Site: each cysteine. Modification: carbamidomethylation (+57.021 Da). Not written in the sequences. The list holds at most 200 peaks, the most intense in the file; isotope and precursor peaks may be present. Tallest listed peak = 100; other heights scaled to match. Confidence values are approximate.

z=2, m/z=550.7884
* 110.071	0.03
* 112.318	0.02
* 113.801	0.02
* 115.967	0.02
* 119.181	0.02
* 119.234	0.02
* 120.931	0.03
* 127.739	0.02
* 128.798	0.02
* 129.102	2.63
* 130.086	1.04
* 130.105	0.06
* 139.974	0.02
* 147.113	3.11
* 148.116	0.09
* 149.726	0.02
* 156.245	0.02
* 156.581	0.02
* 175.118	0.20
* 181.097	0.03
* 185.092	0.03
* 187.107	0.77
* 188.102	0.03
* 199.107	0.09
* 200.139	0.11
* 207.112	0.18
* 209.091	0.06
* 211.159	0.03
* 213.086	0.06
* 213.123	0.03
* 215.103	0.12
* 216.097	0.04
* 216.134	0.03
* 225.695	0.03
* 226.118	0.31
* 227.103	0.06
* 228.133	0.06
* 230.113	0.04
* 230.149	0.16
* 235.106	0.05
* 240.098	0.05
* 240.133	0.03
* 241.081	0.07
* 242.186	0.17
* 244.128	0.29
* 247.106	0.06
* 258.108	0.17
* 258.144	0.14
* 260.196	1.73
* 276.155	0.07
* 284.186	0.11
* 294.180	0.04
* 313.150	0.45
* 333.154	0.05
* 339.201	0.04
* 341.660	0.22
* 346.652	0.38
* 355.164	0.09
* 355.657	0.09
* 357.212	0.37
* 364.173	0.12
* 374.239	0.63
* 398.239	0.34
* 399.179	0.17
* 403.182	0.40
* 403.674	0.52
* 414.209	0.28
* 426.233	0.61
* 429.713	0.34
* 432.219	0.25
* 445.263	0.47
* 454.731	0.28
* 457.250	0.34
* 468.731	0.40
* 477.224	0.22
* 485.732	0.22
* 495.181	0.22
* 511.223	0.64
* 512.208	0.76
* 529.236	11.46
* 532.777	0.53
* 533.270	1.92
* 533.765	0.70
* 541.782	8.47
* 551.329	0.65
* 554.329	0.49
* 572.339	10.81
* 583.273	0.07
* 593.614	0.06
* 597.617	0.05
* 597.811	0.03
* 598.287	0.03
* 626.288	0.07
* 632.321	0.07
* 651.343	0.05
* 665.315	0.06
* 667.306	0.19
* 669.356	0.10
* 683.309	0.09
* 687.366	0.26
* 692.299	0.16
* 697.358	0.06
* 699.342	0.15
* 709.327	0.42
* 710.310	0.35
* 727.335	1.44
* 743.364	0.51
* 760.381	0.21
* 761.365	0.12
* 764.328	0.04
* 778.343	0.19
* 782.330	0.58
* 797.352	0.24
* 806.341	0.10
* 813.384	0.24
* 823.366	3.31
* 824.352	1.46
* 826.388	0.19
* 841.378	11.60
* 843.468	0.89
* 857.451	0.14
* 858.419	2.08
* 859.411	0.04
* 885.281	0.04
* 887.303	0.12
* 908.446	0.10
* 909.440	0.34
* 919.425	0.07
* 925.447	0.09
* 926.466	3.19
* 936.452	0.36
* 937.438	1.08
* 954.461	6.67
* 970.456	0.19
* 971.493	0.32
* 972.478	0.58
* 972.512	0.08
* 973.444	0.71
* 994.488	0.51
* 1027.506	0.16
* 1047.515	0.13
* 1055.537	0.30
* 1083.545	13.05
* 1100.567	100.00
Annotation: 147.11 (y1 +K) | 260.20 (y2 +I) | 374.24 (y3 +N) | 572.34 (y5 +PT) | 687.37 (y6 +D) | 843.47 (y7 +R) | 972.51 (y8 +E) | 258.11 (b2 +QE) | 414.21 (b3 +R) | 529.24 (b4 +D) | 626.29 (b5 +P) | 727.34 (b6 +T) | 364.17 (b6^2) | 841.38 (b7 +N) | 954.46 (b8 +I) | 129.10 (y1-18) | 130.09 (y1-17) | 242.19 (y2-18) | 357.21 (y3-17) | 554.33 (y5-18) | 669.36 (y6-18) | 240.10 (b2-18) | 241.08 (b2-17) | 511.22 (b4-18) | 512.21 (b4-17) | 709.33 (b6-18) | 710.31 (b6-17) | 355.16 (b6-18^2) | 355.66 (b6-17^2) | 823.37 (b7-18) | 824.35 (b7-17) | 936.45 (b8-18) | 937.44 (b8-17) | 468.73 (b8-18^2) | 230.11 (a2) | 699.34 (a6) | 813.38 (a7) | 926.47 (a8) | 541.78 (precursor-18^2) | 1100.57 (precursor) | 313.15 (internal PTN) | 426.23 (internal PTNI) | 130.11 (y1-18+i) | 148.12 (y1+i)
Likeliest peptide: QERDPTNIK
Certainty: 0.99
Mods: none
Share of listed intensity explained: 84%
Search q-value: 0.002
Measured neutral mass: 1099.562 Da
Cleavage: one end was not made by the enzyme

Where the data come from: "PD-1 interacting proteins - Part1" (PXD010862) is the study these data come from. The sample was sourced from Mus musculus. Conditions of this sample: material: CD4+ effector T cells; extract: Strep-Tactin affinity purification of PD-1 complexes. The proteins were cleaved with trypsin. Spectra were acquired on Orbitrap Fusion Lumos. Where isotope peaks gave a fragment's charge, it was converted to its singly charged m/z.